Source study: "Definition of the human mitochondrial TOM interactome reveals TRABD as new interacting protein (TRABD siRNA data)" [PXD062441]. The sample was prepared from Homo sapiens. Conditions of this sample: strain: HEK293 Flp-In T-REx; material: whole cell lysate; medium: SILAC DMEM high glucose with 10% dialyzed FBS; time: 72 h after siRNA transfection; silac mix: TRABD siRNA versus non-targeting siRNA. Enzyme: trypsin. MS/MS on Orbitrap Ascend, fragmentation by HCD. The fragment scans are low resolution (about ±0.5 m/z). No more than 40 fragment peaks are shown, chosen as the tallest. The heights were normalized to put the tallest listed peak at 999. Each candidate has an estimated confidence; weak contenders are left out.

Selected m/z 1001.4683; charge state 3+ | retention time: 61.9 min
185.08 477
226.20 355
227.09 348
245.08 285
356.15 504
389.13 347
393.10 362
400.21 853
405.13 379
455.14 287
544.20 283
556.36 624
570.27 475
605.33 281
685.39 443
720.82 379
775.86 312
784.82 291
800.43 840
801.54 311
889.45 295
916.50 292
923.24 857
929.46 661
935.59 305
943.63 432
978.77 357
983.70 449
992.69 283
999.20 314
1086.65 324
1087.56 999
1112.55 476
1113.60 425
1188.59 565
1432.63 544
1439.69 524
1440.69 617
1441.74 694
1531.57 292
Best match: VLDNYLTSPLPEEVDETSAEDEGVSQR[+10.0083] [highly likely, 90%]
Modifications: a heavy SILAC label on R27; Explained intensity: 41%; Bonds covered: 11 of 26; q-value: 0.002; Neutral mass: 3001.383 Da; Residues whose order the peaks leave open: V1-Y5, L6-E13, D15-E16, S18-A19, G23-V24, S25-Q26
Interpreted peaks:
- y1, 185.08
- y3, 400.21
- y10^2, 544.20
- y5, 556.36
- b5, 605.33
- y6, 685.39
- y7, 800.43
- y7 13C, 801.54
- b8-17, 889.45
- y8, 929.46
- y10, 1087.56
- y11, 1188.59
- y13, 1432.63
- y14, 1531.57